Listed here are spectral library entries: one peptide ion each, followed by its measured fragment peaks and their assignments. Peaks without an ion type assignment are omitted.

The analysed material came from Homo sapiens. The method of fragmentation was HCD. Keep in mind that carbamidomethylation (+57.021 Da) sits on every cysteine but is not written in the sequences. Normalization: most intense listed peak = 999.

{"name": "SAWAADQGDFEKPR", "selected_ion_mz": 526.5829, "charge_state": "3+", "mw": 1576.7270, "mz": [115.087, 120.081, 131.082, 141.066, 143.082, 159.077, 159.092, 175.119, 187.071, 230.129, 244.093, 258.125, 272.172, 301.114, 315.132, 327.147, 329.162, 338.694, 345.156, 398.182, 400.267, 416.142, 416.193, 424.719, 444.187, 473.895, 479.741, 480.234, 488.747, 529.315, 546.259, 573.268, 581.779, 608.292, 617.298, 676.379, 701.825, 710.337, 791.406, 848.428, 959.462, 976.491, 1091.522, 1162.543], "abundance": [46, 39, 441, 16, 52, 254, 999, 62, 34, 150, 69, 199, 369, 28, 22, 29, 66, 16, 209, 30, 182, 14, 152, 42, 54, 15, 16, 96, 118, 81, 97, 12, 268, 12, 344, 169, 16, 125, 57, 204, 33, 57, 49, 38], "ann": ["internal-AA-28", "imm F", "a2", "b2-18", "internal-AA", "b2", "imm W", "y1", "internal-AD", "internal-AW-28", "internal-DQ", "internal-AW", "y2", "internal-DQG", "internal-ADQ", "b3-18", "internal-AWA", "y5^2+", "b3", "b4-18", "y3", "internal-DQGD", "b4", "y7^2+", "internal-WAAD", "y12^3+", "y8-18^2+", "y8-17^2+", "y8^2+", "y4", "y9^2+", "y10-17^2+", "y10^2+", "y11-18^2+", "y11^2+", "y5", "y12-17^2+", "y12^2+", "y6", "y7", "y8-17", "y8", "y9", "y10"]}
Match confidence: secure, 99%

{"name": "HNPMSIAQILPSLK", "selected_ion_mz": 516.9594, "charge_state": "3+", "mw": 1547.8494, "mz": [110.072, 129.103, 130.087, 147.113, 157.098, 167.082, 173.129, 183.149, 185.093, 185.129, 199.181, 200.104, 201.124, 211.145, 214.156, 224.115, 227.176, 235.083, 242.150, 242.187, 252.110, 260.198, 270.182, 275.116, 280.166, 284.121, 298.177, 313.188, 316.133, 329.219, 331.151, 331.658, 340.664, 343.145, 347.230, 349.163, 355.235, 376.183, 390.754, 411.262, 426.273, 444.283, 452.207, 480.204, 539.358, 549.225, 557.367, 567.236, 628.318, 652.321, 662.310, 670.452, 680.320, 723.359, 733.347, 751.358, 780.500, 781.483, 798.509, 852.526, 861.406, 869.548, 879.417, 992.500], "abundance": [92, 107, 37, 78, 21, 67, 41, 20, 58, 15, 34, 166, 29, 19, 36, 30, 23, 74, 25, 24, 594, 111, 17, 54, 123, 36, 106, 83, 22, 30, 18, 54, 25, 15, 103, 39, 14, 77, 104, 33, 116, 999, 21, 121, 72, 447, 411, 345, 22, 49, 283, 413, 293, 18, 32, 136, 41, 230, 158, 48, 31, 126, 183, 17], "ann": ["imm H", "y1-18", "y1-17", "y1", "internal-PS-28", "internal-PS-18", "internal-SI-28", "internal-LP-28", "internal-PS", "internal-IA", "internal-IL-28", "internal-AQ", "internal-SI", "internal-LP", "internal-QI-28", "a2", "internal-IL", "b2-17", "internal-QI", "y2-18", "b2", "y2", "y5-18^2+", "b5-18^2+", "internal-LPS-18", "b5^2+", "internal-LPS", "internal-IAQ", "internal-PMS", "y3-18", "b3-18", "b6-18^2+", "b6^2+", "internal-NPM", "y3", "b3", "internal-QIL", "b7^2+", "y7-18^2+", "internal-ILPS", "y4-18", "y4", "a4", "b4", "y5-18", "b5-18", "y5", "b5", "internal-PMSIAQ", "a6", "b6-18", "y6", "b6", "a7", "b7-18", "b7", "y7-18", "y7-17", "y7", "y8-17", "b8-18", "y8", "b8", "b9"]}
Match confidence: secure, 99%

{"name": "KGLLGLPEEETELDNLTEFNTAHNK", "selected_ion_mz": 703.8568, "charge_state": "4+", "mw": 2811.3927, "mz": [110.072, 120.082, 129.103, 147.113, 199.108, 203.103, 213.088, 227.103, 228.135, 230.078, 231.098, 241.083, 259.093, 261.156, 299.209, 341.220, 343.163, 356.147, 384.298, 398.216, 412.293, 416.211, 469.254, 469.315, 485.189, 531.253, 554.405, 564.386, 570.306, 575.313, 582.399, 587.797, 639.835, 644.821, 667.315, 684.347, 693.827, 744.339, 750.369, 758.877, 808.496, 814.395, 823.397, 831.414, 864.909, 865.408, 867.447, 873.922, 929.443, 937.539, 942.443, 943.427, 960.458, 993.965, 1002.968, 1043.491, 1044.476, 1061.502, 1066.577, 1107.509, 1149.618, 1167.630, 1174.590, 1288.625, 1296.681, 1403.658], "abundance": [45, 79, 80, 37, 76, 72, 83, 174, 34, 79, 132, 40, 72, 111, 63, 46, 74, 161, 32, 144, 119, 31, 76, 148, 101, 80, 122, 54, 102, 29, 999, 57, 48, 83, 41, 175, 46, 77, 49, 330, 380, 77, 175, 238, 26, 55, 30, 242, 40, 274, 32, 61, 231, 44, 56, 38, 46, 417, 162, 33, 37, 34, 65, 68, 42, 56], "ann": ["imm H", "imm F", "y1-18", "y1", "internal-PE-28", "internal-ET-28", "internal-ET-18", "internal-PE", "internal-NL", "internal-DN", "internal-ET", "internal-EE-18", "internal-EE", "y2", "b3", "internal-GLLG", "internal-LDN", "internal-PEE", "a4", "y3", "b4", "y7^2+", "y4", "b5", "internal-PEEE", "y9^2+", "a6", "b6-18", "y5", "b11-18^2+", "b6", "y10^2+", "b12-18^2+", "y11^2+", "y6-17", "y6", "y12-17^2+", "y19^3+", "y13-17^2+", "y13^2+", "b8", "y7-17", "y14^2+", "y7", "y15-18^2+", "y15-17^2+", "b16-18^2+", "y15^2+", "y16-18^2+", "b9", "y8-18", "y8-17", "y8", "y17-18^2+", "y17^2+", "y9-18", "y9-17", "y9", "b10", "y19-17^2+", "b11-18", "b11", "y10", "y11", "b12", "y12"]}
Match confidence: secure, 99%

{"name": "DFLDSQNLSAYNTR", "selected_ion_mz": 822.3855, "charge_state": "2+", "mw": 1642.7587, "mz": [120.081, 136.076, 175.119, 201.124, 203.066, 216.098, 229.118, 235.107, 263.102, 276.166, 313.114, 316.149, 330.140, 331.125, 358.176, 373.182, 376.186, 390.209, 443.227, 445.166, 473.204, 491.213, 553.272, 560.237, 578.246, 624.310, 688.291, 694.318, 706.306, 711.341, 803.322, 820.343, 824.424, 921.442, 933.436, 938.468, 1049.506, 1066.528, 1136.537, 1153.559, 1250.585, 1251.564, 1268.588, 1381.667], "abundance": [87, 58, 117, 46, 32, 123, 64, 833, 792, 97, 41, 38, 35, 28, 30, 39, 164, 208, 29, 29, 27, 122, 302, 34, 56, 321, 44, 35, 48, 999, 29, 40, 356, 60, 64, 620, 86, 262, 75, 509, 65, 132, 551, 119], "ann": ["imm F", "imm Y", "y1", "internal-LS", "internal-DS", "internal-SQ", "internal-LD", "a2", "b2", "y2", "internal-DSQ-18", "internal-LDS", "internal-SQN", "internal-DSQ", "b3-18", "y3-17", "b3", "y3", "internal-SQNL", "internal-DSQN", "b4-18", "b4", "y4", "b5-18", "b5", "y5", "b6-18", "y6-17", "b6", "y6", "b7-17", "b7", "y7", "y8-17", "b8", "y8", "y9-17", "y9", "y10-17", "y10", "y11-18", "y11-17", "y11", "y12"]}
Match confidence: secure, 99%